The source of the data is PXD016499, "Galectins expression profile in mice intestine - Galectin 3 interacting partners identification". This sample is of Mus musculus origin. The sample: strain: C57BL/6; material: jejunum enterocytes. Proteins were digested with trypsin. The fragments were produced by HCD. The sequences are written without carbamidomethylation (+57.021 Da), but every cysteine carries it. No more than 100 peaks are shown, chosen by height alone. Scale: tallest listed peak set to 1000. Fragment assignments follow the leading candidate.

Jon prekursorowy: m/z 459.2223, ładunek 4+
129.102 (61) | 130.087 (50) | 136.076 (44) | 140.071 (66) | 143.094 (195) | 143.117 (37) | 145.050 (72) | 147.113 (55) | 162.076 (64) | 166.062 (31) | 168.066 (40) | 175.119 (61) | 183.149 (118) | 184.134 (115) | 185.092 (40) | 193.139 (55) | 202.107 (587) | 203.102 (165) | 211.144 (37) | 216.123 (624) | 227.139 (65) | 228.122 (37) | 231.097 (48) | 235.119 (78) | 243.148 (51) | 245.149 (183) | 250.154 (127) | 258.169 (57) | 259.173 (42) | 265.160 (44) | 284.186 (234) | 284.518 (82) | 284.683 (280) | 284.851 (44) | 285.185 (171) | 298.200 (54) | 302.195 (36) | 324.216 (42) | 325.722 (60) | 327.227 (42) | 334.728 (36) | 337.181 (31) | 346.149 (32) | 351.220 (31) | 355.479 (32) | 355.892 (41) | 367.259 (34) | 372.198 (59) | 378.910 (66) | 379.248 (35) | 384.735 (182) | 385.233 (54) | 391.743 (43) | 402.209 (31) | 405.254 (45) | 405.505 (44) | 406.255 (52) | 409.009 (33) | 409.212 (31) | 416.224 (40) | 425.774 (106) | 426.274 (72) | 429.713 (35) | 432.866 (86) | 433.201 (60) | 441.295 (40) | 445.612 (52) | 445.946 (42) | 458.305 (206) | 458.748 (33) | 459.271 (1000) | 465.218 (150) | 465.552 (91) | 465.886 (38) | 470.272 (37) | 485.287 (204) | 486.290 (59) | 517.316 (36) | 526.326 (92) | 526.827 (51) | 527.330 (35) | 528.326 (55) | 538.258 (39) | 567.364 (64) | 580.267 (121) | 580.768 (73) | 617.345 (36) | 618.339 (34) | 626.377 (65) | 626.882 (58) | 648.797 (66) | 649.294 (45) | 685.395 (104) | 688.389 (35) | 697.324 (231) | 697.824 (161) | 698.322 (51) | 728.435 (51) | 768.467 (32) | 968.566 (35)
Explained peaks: 175.12: y1; 372.20: y5++; 429.71: y6++; 580.27: y8++; 648.80: y9++; 432.87: y9+++; 697.32: y10++; 465.22: y10+++; 231.10: b2; 203.10: a2; 433.20: y9+++ 13C; 465.55: y10+++ 13C; 465.89: y10+++ 13C2; 580.77: y8++ 13C; 649.29: y9++ 13C; 697.82: y10++ 13C; 698.32: y10++ 13C2
Hits:
- TEPLPHWDDWERPR - 90%
Mods: none
Calculated monoisotopic mass: 1832.8594 Da
Share of listed intensity explained: 17%
Bonds covered: 7 of 13
Protein's organism: Mus musculus
Neutral mass: 1832.860 Da